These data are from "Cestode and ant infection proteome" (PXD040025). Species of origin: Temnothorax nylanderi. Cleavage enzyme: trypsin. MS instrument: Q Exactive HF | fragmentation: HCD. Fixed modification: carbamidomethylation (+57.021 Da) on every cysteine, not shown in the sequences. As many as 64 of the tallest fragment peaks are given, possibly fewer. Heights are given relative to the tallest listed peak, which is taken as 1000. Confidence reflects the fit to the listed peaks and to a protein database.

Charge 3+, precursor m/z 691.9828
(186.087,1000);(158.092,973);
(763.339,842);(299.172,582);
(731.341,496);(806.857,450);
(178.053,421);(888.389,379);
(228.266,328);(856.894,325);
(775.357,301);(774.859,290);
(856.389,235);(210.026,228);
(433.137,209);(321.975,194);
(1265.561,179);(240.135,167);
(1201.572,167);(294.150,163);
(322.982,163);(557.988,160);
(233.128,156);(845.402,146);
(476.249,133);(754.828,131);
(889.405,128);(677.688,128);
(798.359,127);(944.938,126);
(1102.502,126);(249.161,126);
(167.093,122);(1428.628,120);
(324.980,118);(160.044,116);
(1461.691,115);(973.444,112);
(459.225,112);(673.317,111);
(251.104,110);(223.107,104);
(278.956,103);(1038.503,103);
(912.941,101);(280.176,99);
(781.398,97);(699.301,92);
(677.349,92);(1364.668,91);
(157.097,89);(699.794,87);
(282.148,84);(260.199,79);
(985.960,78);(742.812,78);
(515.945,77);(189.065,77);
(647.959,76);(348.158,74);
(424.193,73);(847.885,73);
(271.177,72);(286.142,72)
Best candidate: NAIYSPYYEQHREEM[Oxidation]K
Estimated confidence: almost certain, 99%
Modified residues: oxidation on M15; Molecular formula: C91H132N24O30S; Monoisotopic mass: 2072.9262 Da; Precursor mass error: +0.2 ppm; Matched intensity: 62%; Bond coverage: 10 of 15; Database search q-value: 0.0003; Order not shown by the fragments: N1-A2, H11-E14, M15-K16
Fragment annotation:
* 186.087 = b2
* 158.092 = a2
* 763.339 = y11++
* 299.172 = b3
* 731.341 = y11-CH4SO++
* 806.857 = y12++
* 888.389 = y13++
* 856.894 = y13-CH4SO++ 13C
* 775.357 = y12-CH4SO++ 13C
* 774.859 = y12-CH4SO++
* 856.389 = y13-CH4SO++
* 1265.561 = y9
* 294.150 = y2
* 845.402 = y6
* 754.828 = y11-NH3++
* 798.359 = y12-NH3++
* 944.938 = y14++
* 1102.502 = y8
* 1428.628 = y10
* 973.444 = y7
* 251.104 = int(YS)
* 223.107 = int(YS-CO)
* 1038.503 = y8-CH4SO
* 781.398 = y6-CH4SO
* 282.148 = b3-NH3
* 348.158 = int(YSP)
* 271.177 = a3